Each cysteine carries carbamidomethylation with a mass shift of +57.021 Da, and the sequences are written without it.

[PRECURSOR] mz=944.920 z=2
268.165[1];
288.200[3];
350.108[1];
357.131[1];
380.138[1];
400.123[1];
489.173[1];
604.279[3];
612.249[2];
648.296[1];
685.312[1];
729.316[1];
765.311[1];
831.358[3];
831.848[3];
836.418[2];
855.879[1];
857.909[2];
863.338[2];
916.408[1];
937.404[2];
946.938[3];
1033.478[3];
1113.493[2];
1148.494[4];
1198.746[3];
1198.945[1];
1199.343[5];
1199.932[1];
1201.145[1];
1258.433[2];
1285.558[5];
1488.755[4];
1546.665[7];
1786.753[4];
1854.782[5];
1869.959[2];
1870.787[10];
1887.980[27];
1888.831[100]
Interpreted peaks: y2 = 288.200; y9 = 1033.478; y10 = 1148.494; y11 = 1285.558; y13 = 1546.665; y14²⁺ = 831.358; b5 = 604.279; b10 = 1113.493; precursor = 1888.831
Possible peptides:
* NLDFNHDGTVEEDDLR: fairly high, 90%
Modifications: none
Formula: C78H117N23O32
Calculated monoisotopic mass: 1887.8235 Da
Intensity explained: 57%
Bond coverage: 7 of 15
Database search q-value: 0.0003
Residues the ladder does not order: N1-L2, F4-N5, G8-V10, E11-D14, L15-R16

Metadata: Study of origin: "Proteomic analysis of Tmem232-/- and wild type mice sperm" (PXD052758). The material is from Mus musculus. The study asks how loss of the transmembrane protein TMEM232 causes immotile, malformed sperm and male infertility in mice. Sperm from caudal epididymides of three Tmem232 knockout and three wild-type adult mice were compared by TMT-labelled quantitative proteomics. The sample: material: sperm from caudal epididymis; time: 8 weeks old; multiplexed genotypes: Tmem232 knockout and wild type. Protein digestion was performed with trypsin. The experiment used timsTOF Pro as its mass spectrometer. These are deconvoluted peaks, so an ion of higher charge, the precursor included, can appear at its 1+ m/z.